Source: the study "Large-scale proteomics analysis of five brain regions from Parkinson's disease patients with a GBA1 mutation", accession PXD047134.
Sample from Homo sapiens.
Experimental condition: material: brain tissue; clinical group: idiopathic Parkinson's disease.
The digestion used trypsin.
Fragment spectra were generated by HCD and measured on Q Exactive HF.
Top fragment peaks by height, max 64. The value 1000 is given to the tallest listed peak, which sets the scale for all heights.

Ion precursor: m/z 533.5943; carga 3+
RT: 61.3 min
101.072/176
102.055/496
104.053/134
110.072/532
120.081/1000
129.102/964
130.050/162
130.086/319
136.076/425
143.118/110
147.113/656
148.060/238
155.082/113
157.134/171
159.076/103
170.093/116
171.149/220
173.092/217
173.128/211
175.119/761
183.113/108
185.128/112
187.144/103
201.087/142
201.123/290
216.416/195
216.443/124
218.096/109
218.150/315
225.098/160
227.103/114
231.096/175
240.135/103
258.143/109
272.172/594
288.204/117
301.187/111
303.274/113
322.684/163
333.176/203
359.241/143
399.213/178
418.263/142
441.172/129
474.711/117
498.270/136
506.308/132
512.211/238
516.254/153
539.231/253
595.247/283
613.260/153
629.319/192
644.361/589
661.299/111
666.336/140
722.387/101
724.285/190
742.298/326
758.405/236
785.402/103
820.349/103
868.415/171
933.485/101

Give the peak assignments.
102.055 [immonium E], 110.072 [immonium H], 129.102 [y1-H2O], 130.086 [y1-NH3], 147.113 [y1], 201.123 [y2-NH3], 218.150 [y2], 225.098 [b2], 322.684 [y6++], 418.263 [y4], 441.172 [b4], 512.211 [b5], 595.247 [b6-H2O], 613.260 [b6], 644.361 [y6], 724.285 [b7-H2O], 742.298 [b7], 758.405 [y7]

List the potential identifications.
HSSEATEVNPESLAK
Match probability: 0.99

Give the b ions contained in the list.
b2, b4, b5, b6 and b7.

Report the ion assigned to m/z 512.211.
The identity of the m/z 512.211 peak is b5: the first 5 residues (HSSEA), charge 1+.

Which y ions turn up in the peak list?
y1, y2, y4, y6 and y7.